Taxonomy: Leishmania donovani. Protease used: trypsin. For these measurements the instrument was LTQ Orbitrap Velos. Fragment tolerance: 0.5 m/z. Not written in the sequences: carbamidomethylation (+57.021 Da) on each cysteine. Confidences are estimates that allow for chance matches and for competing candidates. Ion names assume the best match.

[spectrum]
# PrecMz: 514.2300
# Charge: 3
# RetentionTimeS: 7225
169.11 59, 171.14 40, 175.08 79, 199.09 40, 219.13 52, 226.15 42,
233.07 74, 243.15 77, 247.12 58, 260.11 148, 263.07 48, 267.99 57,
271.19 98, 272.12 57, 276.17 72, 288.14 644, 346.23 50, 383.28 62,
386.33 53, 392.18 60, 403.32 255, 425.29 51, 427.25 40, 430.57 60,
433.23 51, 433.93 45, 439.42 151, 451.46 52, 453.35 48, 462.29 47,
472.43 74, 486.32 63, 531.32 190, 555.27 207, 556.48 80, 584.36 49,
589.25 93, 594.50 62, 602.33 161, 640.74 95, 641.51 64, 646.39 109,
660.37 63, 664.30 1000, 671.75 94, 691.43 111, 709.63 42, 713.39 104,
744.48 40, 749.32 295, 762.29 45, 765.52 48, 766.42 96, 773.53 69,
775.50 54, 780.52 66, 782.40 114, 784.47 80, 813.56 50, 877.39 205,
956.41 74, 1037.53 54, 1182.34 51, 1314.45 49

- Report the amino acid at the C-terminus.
  Arginine (R)

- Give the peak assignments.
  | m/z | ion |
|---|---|
| 175.08 | y1 |
| 219.13 | b2 |
| 271.19 | y2-NH3 |
| 288.14 | y2 |
| 403.32 | y3 |
| 439.42 | b7²⁺ |
| 486.32 | y4-H2O |
| 602.33 | b5 |
| 646.39 | y5-H2O |
| 664.30 | y5 |
| 749.32 | b6 |
| 877.39 | b7 |

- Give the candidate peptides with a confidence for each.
  - AFHMDFQCTDLR [secure, 99%]

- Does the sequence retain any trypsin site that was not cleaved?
  No missed cleavages.